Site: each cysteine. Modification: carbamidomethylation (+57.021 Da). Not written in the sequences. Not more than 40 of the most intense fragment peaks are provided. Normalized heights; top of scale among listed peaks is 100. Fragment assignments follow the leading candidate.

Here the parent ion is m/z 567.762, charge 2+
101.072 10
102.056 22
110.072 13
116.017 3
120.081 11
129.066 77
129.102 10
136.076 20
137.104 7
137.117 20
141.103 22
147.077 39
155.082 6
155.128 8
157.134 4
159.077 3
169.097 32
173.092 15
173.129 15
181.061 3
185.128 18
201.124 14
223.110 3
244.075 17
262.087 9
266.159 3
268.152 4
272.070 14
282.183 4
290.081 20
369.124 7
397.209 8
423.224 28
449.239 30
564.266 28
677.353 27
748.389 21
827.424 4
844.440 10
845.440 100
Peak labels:
y1: 185.128
y3: 449.239
y4: 564.266
y5: 677.353
y6: 748.389
y7: 845.440
y7++: 423.224
b2: 290.081
y7-H2O: 827.424
b2-H2O: 272.070
b3-H2O: 369.124
a1: 102.056
a2: 262.087
PA-CO internal: 141.103
PA internal: 169.097
PAI internal: 282.183
PAID internal: 397.209
immonium Y: 136.076
What it could be:
1) ECPAIDYTR(+10.01) (0.99)
Mods: a heavy SILAC label on R9; Formula: C41[13C]6H73N9[15N]4O17S; Calculated monoisotopic mass: 1133.5051 Da; Bonds covered: 6 of 8; Source protein: MOB-like protein phocein (MOB4, Q9Y3A3)

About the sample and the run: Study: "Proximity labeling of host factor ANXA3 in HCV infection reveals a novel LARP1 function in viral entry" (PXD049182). The sample was digested using trypsin. The fragmentation method was HCD, and the measurements were made on Q Exactive.